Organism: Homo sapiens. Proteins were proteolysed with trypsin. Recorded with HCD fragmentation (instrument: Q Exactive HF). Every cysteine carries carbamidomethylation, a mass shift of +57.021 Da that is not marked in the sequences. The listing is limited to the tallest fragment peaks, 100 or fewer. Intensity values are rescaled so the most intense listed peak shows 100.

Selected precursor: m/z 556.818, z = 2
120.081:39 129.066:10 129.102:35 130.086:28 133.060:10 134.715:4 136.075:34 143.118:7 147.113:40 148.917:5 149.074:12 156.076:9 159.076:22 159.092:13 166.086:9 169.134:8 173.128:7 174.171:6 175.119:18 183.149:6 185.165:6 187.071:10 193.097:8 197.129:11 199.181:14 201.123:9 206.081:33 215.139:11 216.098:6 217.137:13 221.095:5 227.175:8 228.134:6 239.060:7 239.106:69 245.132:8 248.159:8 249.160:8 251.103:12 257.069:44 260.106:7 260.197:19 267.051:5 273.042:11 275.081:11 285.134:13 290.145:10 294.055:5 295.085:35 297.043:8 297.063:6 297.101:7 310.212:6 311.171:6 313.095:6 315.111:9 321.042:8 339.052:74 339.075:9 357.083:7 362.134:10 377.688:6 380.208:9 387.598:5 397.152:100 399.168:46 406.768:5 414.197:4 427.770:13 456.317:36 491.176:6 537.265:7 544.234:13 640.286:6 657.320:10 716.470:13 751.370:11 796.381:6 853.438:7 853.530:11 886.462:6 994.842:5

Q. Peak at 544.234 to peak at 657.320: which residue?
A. A gap of 113.086 fits leucine or isoleucine (L/I), residue mass 113.084.

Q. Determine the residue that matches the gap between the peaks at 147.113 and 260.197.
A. Between the peaks lies a gap of 113.084, matching leucine or isoleucine (L/I), for which the residue mass is 113.084.

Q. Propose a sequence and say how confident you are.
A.
1) MQHFLPVLK, 99%

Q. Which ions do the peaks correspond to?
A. [(120.08, "imm. F"), (129.10, "y1-18"), (130.09, "y1-17"), (147.11, "y1"), (260.11, "b2"), (260.20, "y2"), (377.69, "b6(2+)"), (456.32, "y4"), (544.23, "b4"), (640.29, "b5-17"), (657.32, "b5"), (716.47, "y6"), (853.44, "b7"), (853.53, "y7")]

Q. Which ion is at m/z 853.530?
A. m/z 853.530 is y7: the last 7 residues (HFLPVLK), charge 1+.

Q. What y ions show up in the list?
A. y1, y2, y4, y6 and y7.